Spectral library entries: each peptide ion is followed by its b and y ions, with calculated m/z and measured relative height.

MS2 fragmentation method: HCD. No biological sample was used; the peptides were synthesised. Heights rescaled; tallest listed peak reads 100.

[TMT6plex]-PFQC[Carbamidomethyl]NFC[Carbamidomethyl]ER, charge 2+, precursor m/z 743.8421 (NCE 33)
175.12[100] = y1
304.16[14] = y2
464.19[9] = y3
474.29[34] = b2
602.35[44] = b3
611.26[11] = y4
725.30[13] = y5
762.38[18] = b4
876.42[43] = b5
885.33[18] = y6
1013.39[17] = y7
1023.49[28] = b6
1160.46[17] = y8
1183.52[14] = b7
1312.57[22] = b8

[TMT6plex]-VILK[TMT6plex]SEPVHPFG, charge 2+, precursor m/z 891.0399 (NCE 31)
223.11[2] = y2
320.16[17] = y3
329.24[4] = b1
442.32[4] = b2
457.22[7] = y4
555.41[3] = b3
564.87[13] = b6²⁺
613.40[7] = b7²⁺
653.34[7] = y6
662.93[30] = b8²⁺
726.92[1] = y11²⁺
731.46[100] = b9²⁺
779.99[4] = b10²⁺
853.52[7] = b11²⁺
869.42[3] = y8
912.66[6] = b4
999.70[3] = b5
1128.74[21] = b6
1225.79[3] = b7
1324.86[22] = b8
1339.76[2] = y10
1452.84[6] = y11
1461.92[17] = b9

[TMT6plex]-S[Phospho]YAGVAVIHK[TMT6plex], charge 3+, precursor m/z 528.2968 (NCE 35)
257.17[97] = y2²⁺
313.71[27] = y3²⁺
363.25[6] = y4²⁺
376.28[68] = y1
397.17[5] = b1
398.77[6] = y5²⁺
476.81[1] = y7²⁺
512.33[5] = y8²⁺
513.33[100] = y2
560.23[1] = b2
604.31[1] = b9²⁺
626.42[28] = y3
631.27[6] = b3
688.29[16] = b4
725.49[5] = y4
787.36[20] = b5
796.52[3] = y5
858.40[27] = b6
957.46[12] = b7
1070.55[3] = b8

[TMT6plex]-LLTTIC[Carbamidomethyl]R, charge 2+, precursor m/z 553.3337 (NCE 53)
175.12[74] = y1
335.15[14] = y2
343.25[100] = b1
448.23[5] = y3
456.34[52] = b2
549.28[3] = y4
557.39[29] = b3
650.33[3] = y5
658.43[6] = b4
763.41[3] = y6

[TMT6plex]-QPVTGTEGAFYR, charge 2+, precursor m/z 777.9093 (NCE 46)
175.12[85] = y1
338.18[14] = y2
358.23[100] = b1
455.28[15] = b2
485.25[7] = y3
554.35[20] = b3
556.29[6] = y4
613.31[36] = y5
655.40[10] = b4
712.42[8] = b5
742.35[5] = y6
813.47[5] = b6
843.40[3] = y7
900.42[9] = y8
942.51[4] = b7
999.53[6] = b8
1001.47[7] = y9
1100.54[4] = y10
1197.59[12] = y11

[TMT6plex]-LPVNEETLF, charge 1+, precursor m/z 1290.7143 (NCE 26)
343.25[40] = b1
440.31[3] = b2
539.38[19] = b3
653.42[12] = b4
782.46[26] = b5
911.50[44] = b6
948.47[59] = y8
1012.55[52] = b7
1125.64[100] = b8

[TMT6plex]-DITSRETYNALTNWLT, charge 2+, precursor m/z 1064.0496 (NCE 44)
120.07[2] = y1
233.15[3] = y2
345.20[100] = b1
458.28[33] = b2
559.33[31] = b3
598.31[10] = b8²⁺
646.36[18] = b4
655.33[96] = b9²⁺
690.85[59] = b10²⁺
747.40[24] = y6
797.92[9] = b12²⁺
802.46[5] = b5
854.94[13] = b13²⁺
1032.55[2] = b7
1195.62[5] = b8
1196.59[2] = y10
1309.66[11] = b9
1380.70[6] = b10
1708.87[3] = b13

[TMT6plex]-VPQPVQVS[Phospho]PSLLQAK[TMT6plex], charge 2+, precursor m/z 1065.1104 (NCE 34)
329.24[100] = b1
376.28[39] = y1
426.29[6] = b2
447.31[24] = y2
554.35[34] = b3
575.37[20] = y3
651.40[1] = b4
688.46[17] = y4
750.47[10] = b5
788.44[5] = y12²⁺
801.54[6] = y5
878.53[10] = b6
888.57[3] = y6
900.99[8] = y14²⁺
977.60[5] = b7
985.62[45] = y7
1152.62[4] = y8
1575.87[2] = y12

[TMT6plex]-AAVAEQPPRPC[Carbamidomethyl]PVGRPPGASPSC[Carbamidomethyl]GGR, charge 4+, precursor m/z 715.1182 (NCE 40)
175.12[35] = y1
232.14[3] = y2
289.16[9] = y3
301.21[34] = b1
317.14[2] = y6²⁺
372.24[50] = b2
449.19[6] = y4
471.31[66] = b3
473.21[15] = y10²⁺
521.74[39] = y11²⁺
536.22[8] = y5
542.35[65] = b4
570.27[2] = y17³⁺
575.33[12] = b9²⁺
606.00[19] = b15³⁺
628.30[6] = y13²⁺
633.28[35] = y6
671.39[77] = b5
677.84[4] = y14²⁺
687.01[18] = y20³⁺
703.87[23] = b11²⁺
713.39[5] = b19³⁺
720.31[25] = y7
726.36[32] = y15²⁺
729.69[29] = y21³⁺
742.40[13] = b20³⁺
752.40[3] = b12²⁺
772.71[3] = y22³⁺
791.35[13] = y8
796.39[12] = y23³⁺
799.45[53] = b6
801.93[8] = b13²⁺
803.76[7] = b22³⁺
806.38[8] = y16²⁺
829.41[11] = y24³⁺
830.45[19] = b14²⁺
848.37[31] = y9
853.09[19] = y25³⁺
854.90[77] = y17²⁺
876.11[4] = b24³⁺
895.12[12] = b25³⁺
908.50[3] = b15²⁺
945.42[51] = y10
1042.47[100] = y11
1113.09[3] = b20²⁺

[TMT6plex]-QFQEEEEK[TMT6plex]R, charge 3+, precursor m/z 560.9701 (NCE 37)
120.08[4] = imm(F)
175.12[21] = y1
266.69[33] = y2²⁺
331.21[13] = y3²⁺
358.23[19] = b1
395.73[24] = y4²⁺
460.26[23] = y5²⁺
505.30[16] = b2
524.78[3] = y6²⁺
532.38[2] = y2
588.81[5] = y7²⁺
633.36[15] = b3
661.42[2] = y3
662.34[18] = y8²⁺
753.90[20] = b8²⁺
762.40[100] = b4
790.46[1] = y4
891.44[13] = b5
919.50[2] = y5
1020.48[8] = b6
1048.55[2] = y6
1149.53[11] = b7
1176.61[2] = y7
1323.67[4] = y8

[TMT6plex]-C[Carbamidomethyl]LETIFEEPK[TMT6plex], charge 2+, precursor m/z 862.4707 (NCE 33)
376.28[9] = y1
390.20[27] = b1
473.33[100] = y2
503.28[13] = b2
602.37[17] = y3
632.33[25] = b3
731.41[11] = y4
733.38[24] = b4
846.46[26] = b5
878.48[24] = y5
991.57[6] = y6
993.53[10] = b6
1092.61[8] = y7
1122.57[11] = b7
1221.66[3] = y8
1251.61[13] = b8
1334.74[3] = y9